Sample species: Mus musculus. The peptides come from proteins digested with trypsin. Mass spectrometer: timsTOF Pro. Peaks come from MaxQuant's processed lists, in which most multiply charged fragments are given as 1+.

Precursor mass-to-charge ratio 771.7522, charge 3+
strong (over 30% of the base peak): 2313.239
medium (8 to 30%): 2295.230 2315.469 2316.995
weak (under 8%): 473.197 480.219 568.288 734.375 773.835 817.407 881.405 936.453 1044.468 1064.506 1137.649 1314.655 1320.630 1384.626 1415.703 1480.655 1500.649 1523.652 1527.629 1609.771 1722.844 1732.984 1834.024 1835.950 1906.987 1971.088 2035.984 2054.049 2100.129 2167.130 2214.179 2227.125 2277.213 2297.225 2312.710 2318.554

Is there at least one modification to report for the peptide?
Negative.

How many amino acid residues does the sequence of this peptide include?
It has 20 residues.

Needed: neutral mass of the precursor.
The calculation (m/z − 1.00728) × 3 returns 2312.235 Da.

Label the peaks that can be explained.
b4 at 480.219, b8 at 936.453, b9 at 1064.506, b11 at 1314.655, b12 at 1415.703, b14 at 1609.771, b15 at 1722.844, y15 at 1732.984, y16 at 1834.024, b16 at 1835.950, b17 at 1906.987, y17 at 1971.088, b18 at 2054.049, y18 at 2100.129, b19 at 2167.130, y19 at 2214.179, p at 2313.239

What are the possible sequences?
1. VNEHTQNLQIHTGHILAFLK 0.99

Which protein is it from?
Archaemetzincin-2 (Amz2, Q400C8), residues 141 to 160.